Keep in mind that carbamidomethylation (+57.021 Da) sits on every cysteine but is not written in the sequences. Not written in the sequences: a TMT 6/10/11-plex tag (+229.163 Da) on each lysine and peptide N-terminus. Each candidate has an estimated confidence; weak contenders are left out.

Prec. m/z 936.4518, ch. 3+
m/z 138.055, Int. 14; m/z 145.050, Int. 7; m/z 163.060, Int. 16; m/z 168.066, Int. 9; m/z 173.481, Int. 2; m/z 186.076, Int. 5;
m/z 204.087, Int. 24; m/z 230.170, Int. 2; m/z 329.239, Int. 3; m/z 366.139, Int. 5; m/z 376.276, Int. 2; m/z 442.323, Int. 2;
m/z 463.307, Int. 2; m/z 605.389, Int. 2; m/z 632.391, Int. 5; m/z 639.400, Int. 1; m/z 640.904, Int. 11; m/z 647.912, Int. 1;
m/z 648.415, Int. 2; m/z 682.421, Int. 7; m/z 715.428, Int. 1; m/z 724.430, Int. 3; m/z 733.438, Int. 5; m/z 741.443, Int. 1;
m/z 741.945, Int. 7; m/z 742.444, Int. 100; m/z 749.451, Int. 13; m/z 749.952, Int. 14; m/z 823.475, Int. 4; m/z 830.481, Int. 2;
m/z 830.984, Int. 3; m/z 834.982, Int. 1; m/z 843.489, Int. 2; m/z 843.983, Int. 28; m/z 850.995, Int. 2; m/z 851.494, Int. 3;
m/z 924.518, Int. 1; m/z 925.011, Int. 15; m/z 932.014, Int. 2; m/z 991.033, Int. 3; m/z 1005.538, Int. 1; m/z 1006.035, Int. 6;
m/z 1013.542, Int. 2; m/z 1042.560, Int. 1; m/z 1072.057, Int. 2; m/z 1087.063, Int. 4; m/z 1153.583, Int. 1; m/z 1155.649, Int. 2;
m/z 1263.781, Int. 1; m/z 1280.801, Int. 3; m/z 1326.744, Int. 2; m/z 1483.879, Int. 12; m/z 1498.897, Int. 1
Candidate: VLYNVSK with an N-glycan of about 1525 Da, composition not settled, taking the precursor as the M+2 isotope peak
Confidence: probable
Matched peaks: 376.276 [y1 +K], 463.307 [y2 +S], 329.239 [b1 +V], 442.323 [b2 +L], 605.389 [b3 +Y], 138.055 [HexNAc fragment], 168.066 [HexNAc-2H2O], 186.076 [HexNAc-H2O], 204.087 [HexNAc], 366.139 [HexHexNAc], 640.904 [Y0^2], 742.444 [Y1^2], 843.983 [Y2^2], 925.011 [Y3^2], 1006.035 [Y4^2], 1087.063 [Y5^2], 1280.801 [Y0], 1483.879 [Y1], 230.170 [intact tag]

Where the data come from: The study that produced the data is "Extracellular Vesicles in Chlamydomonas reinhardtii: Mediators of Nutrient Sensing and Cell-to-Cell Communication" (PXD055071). Taxonomy: Chlamydomonas reinhardtii. Sample conditions: material: extracellular vesicles from culture medium. Protease used: trypsin. Precursors were fragmented using HCD; instrument: Orbitrap Fusion.